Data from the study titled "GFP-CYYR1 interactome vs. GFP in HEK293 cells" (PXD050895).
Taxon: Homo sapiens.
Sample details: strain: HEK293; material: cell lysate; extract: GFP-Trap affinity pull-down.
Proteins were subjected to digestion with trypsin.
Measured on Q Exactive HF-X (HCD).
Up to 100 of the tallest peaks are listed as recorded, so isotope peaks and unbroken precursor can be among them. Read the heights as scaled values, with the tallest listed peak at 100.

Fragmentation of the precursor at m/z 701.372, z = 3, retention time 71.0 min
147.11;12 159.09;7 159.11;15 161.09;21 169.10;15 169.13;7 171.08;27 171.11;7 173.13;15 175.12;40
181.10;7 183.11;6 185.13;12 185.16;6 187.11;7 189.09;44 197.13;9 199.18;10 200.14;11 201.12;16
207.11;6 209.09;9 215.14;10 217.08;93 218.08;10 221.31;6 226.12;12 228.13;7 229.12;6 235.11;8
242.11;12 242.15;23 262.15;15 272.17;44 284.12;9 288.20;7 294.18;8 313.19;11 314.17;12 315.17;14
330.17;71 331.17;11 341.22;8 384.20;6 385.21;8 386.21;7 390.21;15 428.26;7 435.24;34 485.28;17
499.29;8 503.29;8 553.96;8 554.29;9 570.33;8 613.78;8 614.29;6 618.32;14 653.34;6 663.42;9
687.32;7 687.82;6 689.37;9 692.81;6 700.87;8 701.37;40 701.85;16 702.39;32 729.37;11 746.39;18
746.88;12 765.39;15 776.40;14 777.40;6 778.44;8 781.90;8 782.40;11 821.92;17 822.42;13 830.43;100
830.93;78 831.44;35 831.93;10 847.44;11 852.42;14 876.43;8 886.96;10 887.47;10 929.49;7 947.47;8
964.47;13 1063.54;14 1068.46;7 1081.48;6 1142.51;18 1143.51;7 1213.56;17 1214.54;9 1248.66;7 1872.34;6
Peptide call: SELLPAGWNNNKDLYVLR
How sure: very strong, 99%
Chemical formula: C95H148N26O28
Share of listed intensity explained: 43%
Bonds covered: 10 of 17
Source protein: Proteasome inhibitor PI31 subunit (PSMF1, Q92530)
Location: 51-68
Protein's organism: Homo sapiens
Peak assignments: 175.12 y1, 288.20 y2, 663.42 y5, 778.44 y6, 1248.66 y10, 746.39 y12++, 781.90 y13++, 830.43 y14++, 886.96 y15++, 217.08 b2, 330.17 b3, 821.92 y14-NH3++, 189.09 a2, 701.37 p+++, 226.12 internal-PAG, 159.09 imm. W, 218.08 b2 iso1, 331.17 b3 iso1, 782.40 y13++ iso1, 822.42 y14-NH3++ iso1, 830.93 y14++ iso1, 831.44 y14++ iso2, 831.93 y14++ iso3, 887.47 y15++ iso1